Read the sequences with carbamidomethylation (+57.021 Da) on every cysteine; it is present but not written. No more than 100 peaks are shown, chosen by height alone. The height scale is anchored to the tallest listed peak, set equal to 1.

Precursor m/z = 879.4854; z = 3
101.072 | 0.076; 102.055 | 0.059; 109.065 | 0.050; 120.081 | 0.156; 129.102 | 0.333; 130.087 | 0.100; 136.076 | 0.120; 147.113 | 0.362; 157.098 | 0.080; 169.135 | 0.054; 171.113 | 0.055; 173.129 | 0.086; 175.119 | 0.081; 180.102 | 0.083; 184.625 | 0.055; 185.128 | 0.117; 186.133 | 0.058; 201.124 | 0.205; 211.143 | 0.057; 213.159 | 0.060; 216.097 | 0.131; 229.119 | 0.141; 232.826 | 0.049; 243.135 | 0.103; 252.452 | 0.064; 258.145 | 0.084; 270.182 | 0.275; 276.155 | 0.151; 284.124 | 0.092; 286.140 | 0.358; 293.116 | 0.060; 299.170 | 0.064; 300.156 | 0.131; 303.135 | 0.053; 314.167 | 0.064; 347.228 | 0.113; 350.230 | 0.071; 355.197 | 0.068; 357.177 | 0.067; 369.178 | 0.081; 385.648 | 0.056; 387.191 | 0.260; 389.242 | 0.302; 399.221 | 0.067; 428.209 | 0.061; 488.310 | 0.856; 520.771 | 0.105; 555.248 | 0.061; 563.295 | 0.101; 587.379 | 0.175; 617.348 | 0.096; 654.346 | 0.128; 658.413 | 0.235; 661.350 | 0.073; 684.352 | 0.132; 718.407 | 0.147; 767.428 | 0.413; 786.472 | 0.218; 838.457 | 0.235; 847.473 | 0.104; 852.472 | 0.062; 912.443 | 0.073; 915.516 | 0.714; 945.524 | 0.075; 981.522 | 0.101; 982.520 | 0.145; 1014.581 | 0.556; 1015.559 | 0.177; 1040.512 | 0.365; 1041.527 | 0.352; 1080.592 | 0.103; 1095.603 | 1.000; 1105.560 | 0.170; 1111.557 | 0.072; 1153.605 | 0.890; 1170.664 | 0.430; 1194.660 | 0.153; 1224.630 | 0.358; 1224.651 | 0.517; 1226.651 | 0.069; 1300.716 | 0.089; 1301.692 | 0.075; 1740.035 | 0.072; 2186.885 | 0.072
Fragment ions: 101.072 [imm Q], 102.055 [imm E], 129.102 [y(1)-18], 130.087 [y(1)-17], 147.113 [y(1)], 157.098 [int GV], 171.113 [int AV], 173.129 [int VT-28], 185.128 [int LA], 201.124 [int VT], 213.159 [int VL], 229.119 [int DL], 243.135 [int LE], 258.145 [a(3)], 270.182 [int AVV], 276.155 [y(2)], 286.140 [b(3)], 299.170 [int QAV], 300.156 [int DLA], 355.197 [int PEK], 357.177 [int VEQ], 369.178 [b(4)-18], 387.191 [b(4)], 389.242 [y(3)], 399.221 [int LEGV], 488.310 [y(4)], 520.771 [b(10)(2+)], 587.379 [y(5)], 654.346 [int PEKDLA], 658.413 [y(6)], 786.472 [y(7)], 852.472 [b(17)-18(2+)], 915.516 [y(8)], 981.522 [b(19)-17(2+)], 1014.581 [y(9)], 1040.512 [b(10)], 1153.605 [b(11)], 1170.664 [y(11)], 1224.651 [b(12)]
Leading candidate: ADVTPEKDLALALEGVVEQAVVLEK (firm, 99%)
PTMs: none
Elemental formula: C117H198N28O40
Calculated mass: 2635.4320 Da
Mass error: +0.9 ppm
Bond coverage: 15 of 24
Protein: Exosome-associated protein 4 (Tb11.01.2820, Q383H5)
Position in protein: 79-103
Organism: Trypanosoma brucei
Stretches of unproven order: A1-V3, P5-A10, L13-E14, G15-V16

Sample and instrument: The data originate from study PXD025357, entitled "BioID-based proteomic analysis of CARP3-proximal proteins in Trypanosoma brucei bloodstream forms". Biological source: Trypanosoma brucei. Sample conditions: material: cells; time: bloodstream form. For digestion, trypsin was used. Tandem mass spectra were obtained on Q Exactive. The peak lists were processed by MaxQuant, which moves fragments of known charge to their 1+ m/z.